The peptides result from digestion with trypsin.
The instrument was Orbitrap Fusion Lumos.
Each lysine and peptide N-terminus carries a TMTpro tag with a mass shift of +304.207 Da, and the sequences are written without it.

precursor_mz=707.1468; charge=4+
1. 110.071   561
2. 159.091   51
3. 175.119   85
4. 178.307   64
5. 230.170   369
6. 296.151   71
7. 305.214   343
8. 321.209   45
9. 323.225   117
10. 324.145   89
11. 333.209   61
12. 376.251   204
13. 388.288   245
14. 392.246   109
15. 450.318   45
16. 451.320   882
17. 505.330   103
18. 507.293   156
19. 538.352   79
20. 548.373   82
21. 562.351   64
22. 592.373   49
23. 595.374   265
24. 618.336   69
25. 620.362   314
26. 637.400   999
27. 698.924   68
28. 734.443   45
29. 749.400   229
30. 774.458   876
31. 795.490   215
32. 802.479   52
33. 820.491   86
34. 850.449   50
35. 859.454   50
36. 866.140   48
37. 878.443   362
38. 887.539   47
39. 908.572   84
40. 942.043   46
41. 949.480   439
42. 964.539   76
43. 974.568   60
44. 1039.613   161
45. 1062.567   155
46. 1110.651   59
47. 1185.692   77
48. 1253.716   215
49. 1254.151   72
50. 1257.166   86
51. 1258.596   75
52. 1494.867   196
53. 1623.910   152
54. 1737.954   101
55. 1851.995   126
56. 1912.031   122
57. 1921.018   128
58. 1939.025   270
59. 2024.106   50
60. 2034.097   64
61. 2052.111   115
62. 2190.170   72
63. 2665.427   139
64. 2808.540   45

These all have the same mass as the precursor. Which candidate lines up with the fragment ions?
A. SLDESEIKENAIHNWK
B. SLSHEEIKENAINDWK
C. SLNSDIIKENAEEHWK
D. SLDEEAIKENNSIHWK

Option D, SLDEEAIKENNSIHWK. Matched b and y ions stand at 6 for A, 5 for B, 6 for C and 18 for D.

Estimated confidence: very strong
Peak annotations:
mz,ion
110.071,H immonium
159.091,W immonium
296.151,internal HW-CO
305.214,whole tag
324.145,internal HW
392.246,b1
451.320,y1
505.330,b2
562.351,internal KE
620.362,b3
637.400,y2
749.400,b4
774.458,y3
850.449,a5
878.443,b5
887.539,y4
949.480,b6
974.568,y5
1062.567,b7
1494.867,b8
1623.910,b9
1737.954,b10
1851.995,b11
1921.018,b12-H2O
1939.025,b12
2024.106,a13
2034.097,b13-H2O
2052.111,b13